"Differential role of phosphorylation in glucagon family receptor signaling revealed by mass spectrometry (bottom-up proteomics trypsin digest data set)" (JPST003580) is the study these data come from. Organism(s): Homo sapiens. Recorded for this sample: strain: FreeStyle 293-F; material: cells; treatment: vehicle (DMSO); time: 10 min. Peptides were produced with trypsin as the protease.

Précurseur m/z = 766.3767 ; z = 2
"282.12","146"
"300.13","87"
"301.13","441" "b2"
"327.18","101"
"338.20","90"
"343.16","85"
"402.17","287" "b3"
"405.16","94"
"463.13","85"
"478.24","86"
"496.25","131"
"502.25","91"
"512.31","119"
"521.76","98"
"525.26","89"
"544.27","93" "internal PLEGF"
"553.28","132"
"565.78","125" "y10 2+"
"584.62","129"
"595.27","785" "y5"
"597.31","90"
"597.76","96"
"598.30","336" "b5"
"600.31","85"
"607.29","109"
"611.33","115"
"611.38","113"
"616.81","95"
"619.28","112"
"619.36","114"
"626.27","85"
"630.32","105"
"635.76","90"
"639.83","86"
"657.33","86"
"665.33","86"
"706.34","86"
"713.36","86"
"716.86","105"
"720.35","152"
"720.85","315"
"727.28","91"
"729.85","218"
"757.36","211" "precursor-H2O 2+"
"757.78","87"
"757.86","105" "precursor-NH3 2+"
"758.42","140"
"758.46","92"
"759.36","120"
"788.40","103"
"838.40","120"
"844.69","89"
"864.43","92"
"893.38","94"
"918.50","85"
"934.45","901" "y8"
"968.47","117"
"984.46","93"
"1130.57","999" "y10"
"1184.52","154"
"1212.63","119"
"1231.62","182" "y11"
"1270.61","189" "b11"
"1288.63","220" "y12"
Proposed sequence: [Carbamidomethyl]-WGTPVPLEGFEDK (90%)
Monoisotopic mass: 1530.7355 Da
Precursor mass error: +2.2 ppm
Matched intensity: 47%
Cleavages seen: 6 of 12
Protein's organism: Homo sapiens
Neutral mass: 1530.739 Da